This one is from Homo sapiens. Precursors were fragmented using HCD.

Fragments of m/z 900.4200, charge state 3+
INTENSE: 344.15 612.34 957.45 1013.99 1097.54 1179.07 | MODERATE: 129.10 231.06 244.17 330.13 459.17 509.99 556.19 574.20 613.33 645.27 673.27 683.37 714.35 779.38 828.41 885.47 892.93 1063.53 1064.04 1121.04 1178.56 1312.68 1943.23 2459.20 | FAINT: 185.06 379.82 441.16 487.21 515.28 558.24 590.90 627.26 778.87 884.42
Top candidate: DDLDDVIEEVEDSKPDTTAPPSSPK
Assignment confidence: high, 99%
Modified residues: none
Formula: C113H179N27O49
Calculated mass: 2698.2345 Da
Precursor mass error: +1.4 ppm
Protein: Calnexin (CANX, P27824)
Position in protein: 33-57
Taxon: Homo sapiens
Neutral mass: 2698.238 Da
Annotation: 129.10 y1-H2O, 231.06 b2, 244.17 y2, 330.13 internal DDV, 344.15 b3, 441.16 b4-H2O, 459.17 b4, 487.21 internal EEVE, 515.28 y5, 556.19 b5-H2O, 574.20 b5, 612.34 y6, 613.33 y12^2, 645.27 a6, 673.27 b6, 683.37 y7, 714.35 y14^2, 778.87 y15^2, 828.41 y16^2, 884.42 y17-NH3^2, 885.47 y9, 892.93 y17^2, 957.45 y18^2, 1013.99 y19^2, 1063.53 y20^2, 1064.04 y20^2+i, 1097.54 y11, 1121.04 y21^2, 1178.56 y22^2, 1179.07 y22^2+i, 1312.68 y13